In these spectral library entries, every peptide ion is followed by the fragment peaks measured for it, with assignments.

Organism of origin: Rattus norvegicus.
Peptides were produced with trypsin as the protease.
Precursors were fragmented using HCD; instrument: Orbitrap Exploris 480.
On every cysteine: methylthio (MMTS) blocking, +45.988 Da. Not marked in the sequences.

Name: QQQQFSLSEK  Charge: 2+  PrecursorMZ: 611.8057
• 602.8018:100 = p-H2O(2+)
• 710.3719:44 = y6
• 240.0975:41 = b2-NH3
• 363.1879:35 = y3
• 563.3055:34 = y5
• 147.1129:33 = y1
• 474.2190:32
• 951.4100:30
• 200.1392:29
• 110.0714:29
• 977.4875:28
• 120.0808:28 = F immonium
• 821.3978:26 = y7-NH3
• 129.1022:26 = y1-H2O
• 966.4872:25 = y8
• 368.1536:25 = b3-NH3
• 219.1495:25
• 996.4466:22
• 838.3204:22
• 254.1505:21
• 950.4409:21
• 932.4460:20
• 594.2859:19
• 146.0924:18
• 257.1246:17 = b2
• 244.1650:17
• 895.4050:17
• 949.4631:17 = y8-NH3
• 129.0656:16
• 228.1341:15
• 880.3698:14
• 476.2724:14 = y4
• 720.3651:13
• 130.0860:13 = y1-NH3
• 173.1283:13 = SL-CO internal
• 239.1141:13 = b2-H2O
• 212.1030:12
• 796.3288:12
• 838.4590:12
• 791.4000:12
• 1008.4585:12
• 937.3924:11
• 496.2142:11 = b4-NH3
• 201.1239:11 = SL internal
• 216.0976:11
• 765.3505:11
• 474.7448:10 = y8-H2O(2+)
• 157.1336:10
• 602.2889:10
• 475.2316:10 = y8-NH3(2+)
• 876.4433:9
• 276.1559:9 = y2
• 789.4293:9
• 159.0768:8
• 258.1452:8 = y2-H2O
• 804.3962:8
• 185.1290:8
• 311.1725:8
• 136.0758:8
• 790.4457:8
• 479.1928:7
• 839.4289:7
• 593.7963:7
• 183.1133:7 = SL-H2O internal
Posterior probability: 99%

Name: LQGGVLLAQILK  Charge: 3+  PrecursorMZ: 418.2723
• 572.3756:100 = y5
• 685.4606:48 = y6
• 313.1869:44 = LAQ internal
• 455.2616:43 = b5
• 120.0806:37
• 147.1128:36 = y1
• 200.1027:34 = AQ internal
• 242.1490:28 = b2
• 260.1960:26 = y2
• 427.2654:24 = a5
• 325.1498:24
• 175.1191:23
• 327.2027:20 = GGVL internal
• 373.2822:19 = y3
• 438.2344:19 = b5-NH3
• 129.1015:18 = y1-H2O
• 214.1172:17 = GGV internal
• 426.2724:17 = LLAQ internal
• 568.3442:16 = b6
• 130.0861:16 = y1-NH3
• 501.3395:16 = y4
• 342.1776:13 = QGGV internal
• 410.2409:13
• 297.1546:13
• 484.3151:12 = y4-NH3
• 314.1863:12
• 199.1797:12 = LL-CO internal
• 234.1444:11
• 356.1931:11 = b4
• 177.1022:11
• 610.3822:10
• 185.1285:10 = LA internal
• 540.3494:10 = a6
• 425.2621:10
• 440.2852:9
• 299.2086:9
• 131.1175:9
• 523.3281:8
• 761.3888:8
• 243.1088:8 = QGG internal
• 483.3294:7 = y4-H2O
• 760.3741:7
• 157.1339:7 = LA-CO internal
• 143.1174:7
• 539.3466:7
• 551.3218:6 = b6-NH3
• 110.0712:6
• 798.5515:6 = y7
• 227.1757:6 = LL internal
• 136.0755:5
• 275.1740:5
• 312.1819:5
• 127.0498:5
• 324.1624:5
• 205.0974:5
• 299.1690:5 = b3
• 240.1336:5
• 183.0768:5
• 225.1234:4 = b2-NH3
• 185.1642:4
• 167.6787:4
• 609.3871:4
• 145.0599:4
• 165.9465:4
Posterior probability: 99%